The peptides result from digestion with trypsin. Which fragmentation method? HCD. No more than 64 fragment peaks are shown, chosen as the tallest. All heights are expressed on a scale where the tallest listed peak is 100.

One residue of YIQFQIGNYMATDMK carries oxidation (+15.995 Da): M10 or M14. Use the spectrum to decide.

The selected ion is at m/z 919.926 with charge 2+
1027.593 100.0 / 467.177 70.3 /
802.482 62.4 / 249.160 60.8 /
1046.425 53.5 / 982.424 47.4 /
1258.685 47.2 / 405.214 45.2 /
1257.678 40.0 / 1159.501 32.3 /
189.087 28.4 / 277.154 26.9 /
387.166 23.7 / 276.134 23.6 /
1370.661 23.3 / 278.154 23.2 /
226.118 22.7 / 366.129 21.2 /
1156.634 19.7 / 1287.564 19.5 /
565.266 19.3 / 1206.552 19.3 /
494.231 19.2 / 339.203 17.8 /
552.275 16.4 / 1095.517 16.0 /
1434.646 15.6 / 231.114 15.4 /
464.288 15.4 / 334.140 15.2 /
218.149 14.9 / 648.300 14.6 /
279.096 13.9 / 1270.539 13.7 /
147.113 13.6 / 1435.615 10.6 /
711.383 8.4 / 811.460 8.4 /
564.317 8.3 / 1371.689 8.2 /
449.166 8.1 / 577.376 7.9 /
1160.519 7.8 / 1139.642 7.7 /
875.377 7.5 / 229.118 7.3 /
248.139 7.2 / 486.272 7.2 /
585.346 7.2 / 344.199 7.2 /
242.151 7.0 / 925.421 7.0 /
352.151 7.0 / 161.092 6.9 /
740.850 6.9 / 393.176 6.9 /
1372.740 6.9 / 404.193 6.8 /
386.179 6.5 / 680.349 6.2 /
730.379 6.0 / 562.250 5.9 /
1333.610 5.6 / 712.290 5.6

M10, not M14, is consistent with y2 at 278.154, y4 at 494.231 and y5 at 565.266. The modification lies on M10, hence YIQFQIGNYM(ox)ATDMK.

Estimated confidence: firm, 99%
Peak annotations:
249.160	a2
1046.425	y9
982.424	y9-64
405.214	b3
1159.501	y10
277.154	b2
278.154	y2
1287.564	y11
565.266	y5
494.231	y4
552.275	b4
1095.517	y10-64
1434.646	y12
648.300	y6-64
1270.539	y11-17
147.113	y1
875.377	y7
393.176	y3
404.193	int. QFQ
680.349	b5
712.290	y6
Likely also present: TSYDITEPQPQLFVAK (2+), giving b2 189.087, y2 218.149, b3 352.151, y4 464.288, b4 467.177, y7 802.482, y9 1027.593, y10 1156.634, y11 1257.678